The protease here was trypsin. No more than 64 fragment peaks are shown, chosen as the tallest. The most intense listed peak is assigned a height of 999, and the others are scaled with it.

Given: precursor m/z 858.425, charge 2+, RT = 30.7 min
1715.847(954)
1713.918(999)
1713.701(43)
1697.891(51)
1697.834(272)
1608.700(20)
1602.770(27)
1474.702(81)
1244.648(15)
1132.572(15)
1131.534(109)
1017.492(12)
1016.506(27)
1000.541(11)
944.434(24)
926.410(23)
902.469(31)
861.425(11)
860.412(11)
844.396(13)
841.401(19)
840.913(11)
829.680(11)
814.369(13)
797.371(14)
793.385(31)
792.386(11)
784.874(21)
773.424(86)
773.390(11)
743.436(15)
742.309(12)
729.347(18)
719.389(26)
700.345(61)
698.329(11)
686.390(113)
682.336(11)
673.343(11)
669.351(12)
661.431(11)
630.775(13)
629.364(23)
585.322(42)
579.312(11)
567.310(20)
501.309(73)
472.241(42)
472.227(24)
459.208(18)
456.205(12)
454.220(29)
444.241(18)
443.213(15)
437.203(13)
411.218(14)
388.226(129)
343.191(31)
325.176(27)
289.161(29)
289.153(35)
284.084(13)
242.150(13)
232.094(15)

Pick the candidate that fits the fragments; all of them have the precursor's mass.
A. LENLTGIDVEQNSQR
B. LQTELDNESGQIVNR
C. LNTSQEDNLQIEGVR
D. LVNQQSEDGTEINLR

It's B: LQTELDNESGQIVNR. Per candidate, the matched b and y ions number 2 for A, 15 for B, 1 for C and 1 for D.

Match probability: 99%
Fragment assignments:
289.16 y2
388.23 y3
501.31 y4
629.36 y5
686.39 y6
773.42 y7
902.47 y8
1016.51 y9
1131.53 y10
1474.70 y13
1602.77 y14
242.15 b2
472.24 b4
585.32 b5
700.35 b6
729.35 y13-NH3²⁺
793.39 y14-NH3²⁺
567.31 b5-H2O
682.34 b6-H2O
797.37 b7-NH3
926.41 b8-NH3
444.24 a4
1715.85 precursor
459.21 int(TELD)